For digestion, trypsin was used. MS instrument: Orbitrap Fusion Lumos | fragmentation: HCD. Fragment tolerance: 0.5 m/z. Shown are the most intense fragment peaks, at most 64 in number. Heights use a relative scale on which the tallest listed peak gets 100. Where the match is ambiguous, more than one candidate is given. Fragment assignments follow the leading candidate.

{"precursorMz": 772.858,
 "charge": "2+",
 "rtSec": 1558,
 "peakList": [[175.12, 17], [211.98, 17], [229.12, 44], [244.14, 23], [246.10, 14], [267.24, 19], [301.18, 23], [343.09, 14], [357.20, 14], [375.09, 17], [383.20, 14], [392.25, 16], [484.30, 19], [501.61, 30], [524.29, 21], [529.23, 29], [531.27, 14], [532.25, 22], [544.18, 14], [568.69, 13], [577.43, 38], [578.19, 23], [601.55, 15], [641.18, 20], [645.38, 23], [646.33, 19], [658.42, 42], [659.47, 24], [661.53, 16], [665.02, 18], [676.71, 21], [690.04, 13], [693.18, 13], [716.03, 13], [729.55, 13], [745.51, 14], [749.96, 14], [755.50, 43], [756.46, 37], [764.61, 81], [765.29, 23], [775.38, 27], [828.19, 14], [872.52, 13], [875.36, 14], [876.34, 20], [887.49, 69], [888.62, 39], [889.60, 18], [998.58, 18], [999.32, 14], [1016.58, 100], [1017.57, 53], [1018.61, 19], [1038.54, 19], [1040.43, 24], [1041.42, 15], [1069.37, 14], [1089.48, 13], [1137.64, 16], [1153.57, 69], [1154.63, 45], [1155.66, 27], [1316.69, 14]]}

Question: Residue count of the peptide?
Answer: It contains 12 residues.

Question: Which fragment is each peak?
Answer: 175.12 (y1 +R), 532.25 (y4 +NNE), 645.38 (y5 +I), 887.49 (y7 +IE), 1016.58 (y8 +E), 1153.57 (y9 +H), 577.43 (y9 2+), 1316.69 (y10 +Y), 716.03 (y11 2+ +N), 229.12 (b2 +NN), 392.25 (b3 +Y), 529.23 (b4 +H), 658.42 (b5 +E), 375.09 (b3-NH3), 641.18 (b5-NH3), 659.47 (b5 M+1), 888.62 (y7 M+1), 1017.57 (y8 M+1), 1154.63 (y9 M+1)

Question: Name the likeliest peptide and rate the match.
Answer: NNYHEIEINNER - confident, 99%

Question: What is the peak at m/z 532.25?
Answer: m/z 532.25 is y4: the last 4 residues (NNER), charge 1+.

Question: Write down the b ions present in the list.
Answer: b2, b3, b4 and b5.

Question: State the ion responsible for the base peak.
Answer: That peak, m/z 1016.58, is y8: the last 8 residues (EIEINNER), charge 1+.